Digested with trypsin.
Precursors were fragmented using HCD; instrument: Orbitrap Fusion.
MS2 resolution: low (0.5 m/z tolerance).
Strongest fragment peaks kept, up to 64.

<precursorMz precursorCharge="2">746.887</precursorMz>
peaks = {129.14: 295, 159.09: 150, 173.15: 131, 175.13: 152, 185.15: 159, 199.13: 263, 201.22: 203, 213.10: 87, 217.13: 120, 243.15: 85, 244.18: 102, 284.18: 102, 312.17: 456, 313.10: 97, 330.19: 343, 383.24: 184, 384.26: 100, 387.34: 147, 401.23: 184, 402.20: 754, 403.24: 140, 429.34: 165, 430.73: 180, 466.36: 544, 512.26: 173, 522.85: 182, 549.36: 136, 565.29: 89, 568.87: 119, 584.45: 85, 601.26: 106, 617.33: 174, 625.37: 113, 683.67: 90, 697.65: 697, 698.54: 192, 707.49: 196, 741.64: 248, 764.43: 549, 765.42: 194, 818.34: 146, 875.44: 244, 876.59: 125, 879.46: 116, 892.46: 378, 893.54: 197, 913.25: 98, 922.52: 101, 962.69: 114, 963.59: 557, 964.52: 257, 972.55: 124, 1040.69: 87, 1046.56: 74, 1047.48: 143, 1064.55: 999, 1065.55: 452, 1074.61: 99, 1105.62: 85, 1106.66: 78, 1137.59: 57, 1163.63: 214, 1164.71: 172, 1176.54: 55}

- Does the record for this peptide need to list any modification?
  None.

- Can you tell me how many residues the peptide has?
  Residues: 15.

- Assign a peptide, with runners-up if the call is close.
  ESLVTAQGGTFPGTK (0.99)

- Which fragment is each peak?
  402.20 → y4
549.36 → y5 +F
707.49 → y7 +GT
764.43 → y8 +G
892.46 → y9 +Q
963.59 → y10 +A
1064.55 → y11 +T
1163.63 → y12 +V
217.13 → b2 +ES
330.19 → b3 +L
429.34 → b4 +V
601.26 → b6 +TA
129.14 → y1-H2O
875.44 → y9-NH3
1046.56 → y11-H2O
199.13 → b2-H2O
312.17 → b3-H2O
512.26 → b5-H2O
1074.61 → b11-NH3
401.23 → a4
403.24 → y4 13C
765.42 → y8 13C
876.59 → y9-NH3 13C
893.54 → y9 13C
964.52 → y10 13C
1065.55 → y11 13C
1164.71 → y12 13C

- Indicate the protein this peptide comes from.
  Pleckstrin homology domain-containing family H member 1 (Plekhh1, Q80TI1), residues 282 to 296.